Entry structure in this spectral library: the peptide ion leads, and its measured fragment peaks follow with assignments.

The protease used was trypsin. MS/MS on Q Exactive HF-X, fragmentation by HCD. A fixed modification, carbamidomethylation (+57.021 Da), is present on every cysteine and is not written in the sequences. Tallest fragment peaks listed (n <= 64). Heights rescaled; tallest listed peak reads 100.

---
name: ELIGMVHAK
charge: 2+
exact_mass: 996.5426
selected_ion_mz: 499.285
m_z: [102.057,104.055,110.073,120.083,129.104,130.088,136.078,143.120,147.115,158.095,167.084,169.136,173.131,175.121,183.115,185.094,197.131,201.126,209.107,213.090,215.142,218.153,225.126,240.137,243.137,249.164,258.148,260.200,270.113,276.159,286.191,295.145,304.166,325.229,326.176,341.150,355.213,378.221,395.234,410.174,425.201,428.183,433.210,454.281,472.283,481.331,482.317,496.242,509.242,527.252,532.280,585.324,609.326,631.350,642.347,653.382,658.387,721.305,755.434,760.388,786.446,796.441,883.435,901.475]
int: [27,7,24,15,51,26,31,16,40,9,13,11,35,100,8,7,35,11,8,17,75,10,11,15,35,10,22,10,10,20,12,8,29,10,13,15,25,11,13,7,13,7,31,23,97,9,33,16,15,18,49,10,8,28,90,27,12,9,42,7,18,14,8,55]
ann: ["a1","Imm-M","Imm-H",null,"y1-H2O","y1-NH3",null,null,"y1",null,null,null,null,null,null,null,null,"y2-NH3",null,null,"a2","y2","b2-H2O",null,"b2",null,null,null,null,null,null,null,null,null,null,null,"y3","y7++","b4-H2O",null,"int(GMVH)",null,null,"y4",null,null,null,null,null,null,null,"y5",null,null,"y6",null,null,null,"y7",null,null,null,null,null]
Confidence: secure

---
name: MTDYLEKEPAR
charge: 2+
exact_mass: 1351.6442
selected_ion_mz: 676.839
m_z: [104.055,129.104,136.078,147.115,159.079,160.081,175.121,187.110,205.104,207.116,215.142,233.099,235.147,240.138,243.113,248.164,263.142,268.170,286.153,304.133,322.143,330.116,334.181,343.213,345.181,348.127,363.191,380.149,403.203,404.254,421.214,431.236,472.248,483.196,502.277,503.279,511.191,512.714,519.286,560.793,585.257,600.355,611.319,612.354,636.875,659.301,667.833,668.879,727.374,729.398,744.398,745.387,814.407,831.431,832.421,842.487,931.493,1005.551,1017.536,1018.526,1088.575,1089.564,1120.577,1221.613]
int: [11,12,68,7,5,10,23,6,10,5,7,9,100,12,5,17,80,5,6,9,5,6,20,23,5,20,8,5,27,18,11,6,11,10,7,18,7,6,18,11,5,19,15,23,5,13,9,9,5,30,11,48,7,17,69,22,17,9,5,32,6,48,15,5]
ann: ["Imm-M",null,"Imm-Y",null,null,null,"y1",null,"a2",null,null,"b2",null,null,null,null,null,null,null,null,null,"b3-H2O",null,"y3",null,"b3",null,"int(TDY)",null,null,null,null,null,"a4",null,"y8++","b4",null,null,"y9++",null,"y5","y10++",null,null,null,"parent-H2O++",null,null,"y6",null,null,null,null,null,"y7",null,"y8",null,null,null,null,"y9",null]
Confidence: secure

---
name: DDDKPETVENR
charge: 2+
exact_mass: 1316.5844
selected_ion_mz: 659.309
m_z: [112.053,126.057,129.104,136.064,138.057,175.122,204.090,204.137,205.906,226.121,231.064,244.133,286.979,289.166,300.923,322.963,333.127,346.094,419.285,422.716,438.172,474.190,486.767,504.247,544.278,553.254,578.239,601.781,618.324,641.783,650.295,651.290,738.360,747.368,844.428,1138.698]
int: [4,5,67,4,11,4,5,7,4,15,4,18,3,11,19,4,5,7,7,6,5,4,15,5,9,7,4,16,5,8,25,5,9,6,100,4]
ann: [null,null,null,null,null,"y1",null,null,null,null,"b2","int(DK)",null,"y2",null,null,null,"b3",null,"y7++",null,"b4","y8++",null,"y9++",null,null,null,"y5",null,"parent-H2O++",null,null,"y6","y7",null]
Confidence: secure

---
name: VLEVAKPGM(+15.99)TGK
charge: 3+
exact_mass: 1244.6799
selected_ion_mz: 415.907
m_z: [102.057,110.073,129.104,130.088,136.077,140.072,143.120,147.115,173.131,175.121,183.116,185.094,185.167,186.090,186.127,189.089,199.183,200.142,201.126,203.105,204.137,213.163,215.142,217.084,227.179,229.122,231.100,233.135,243.137,246.184,300.159,303.653,342.208,359.200,367.701,403.221,432.252,452.757,475.269,485.278,508.274,509.258,514.279,514.612,517.278,526.244,541.820,542.300,560.350,567.325,573.822,586.302,587.295,588.289,604.313,606.301,618.328,620.323,655.356,717.399,734.398,741.437,805.435,904.504]
int: [4,2,49,6,4,2,2,8,2,7,4,2,41,2,2,2,70,14,13,4,2,13,7,2,15,5,2,2,10,4,2,2,4,2,3,2,3,7,19,4,11,2,2,2,14,2,2,13,2,2,8,8,3,3,100,34,3,2,2,17,4,4,7,2]
ann: ["Imm-E",null,"y1-H2O","y1-NH3",null,null,null,"y1",null,null,null,null,"a2",null,"y2-H2O",null,null,null,null,null,"y2","b2",null,null,null,null,null,null,null,null,"int(EVA)","y6++","b3",null,"y7++","y8++",null,"y9++",null,"y10-CH4SO++","y10-H2O++",null,null,null,"y10++",null,"y11-CH4SO++","y6-CH4SO",null,null,"y11++",null,null,"y6-H2O",null,"y6",null,null,null,null,"y7","y8-CH4SO","y8","y9"]
Confidence: secure

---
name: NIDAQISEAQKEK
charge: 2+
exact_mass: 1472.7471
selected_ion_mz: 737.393
m_z: [129.104,147.115,173.131,175.121,183.116,200.142,201.126,217.140,228.137,232.142,245.135,267.120,270.113,272.175,276.159,287.101,315.135,343.166,366.144,374.176,384.157,385.094,404.256,414.206,431.236,460.246,461.249,542.264,544.291,544.800,545.776,585.293,594.302,603.350,607.250,622.814,623.827,625.262,673.360,685.362,691.363,715.342,719.351,728.360,728.875,748.386,817.424,819.430,844.463,849.434,875.471,920.469,932.515,958.476,977.493,1060.574,1061.553,1072.533,1088.597,1090.544,1131.623,1187.591,1246.643,1273.651]
int: [5,4,9,7,4,46,4,8,20,4,4,6,7,100,4,4,5,12,4,6,6,25,5,6,5,9,13,7,34,12,7,4,96,5,4,4,12,6,7,6,4,4,15,7,7,16,49,29,4,20,7,6,15,11,7,8,4,4,4,43,9,5,22,5]
ann: ["y1-H2O","y1",null,null,null,"a2",null,null,"b2",null,null,null,null,null,"y2",null,"int(DAQ)","b3",null,null,null,null,"y3","b4",null,null,null,"b5",null,null,null,null,null,"y5",null,null,"y11++",null,null,null,null,null,null,null,"parent-NH3++",null,null,"y7",null,null,null,null,"y8",null,null,"y9",null,null,null,null,"y10",null,"y11",null]
Confidence: secure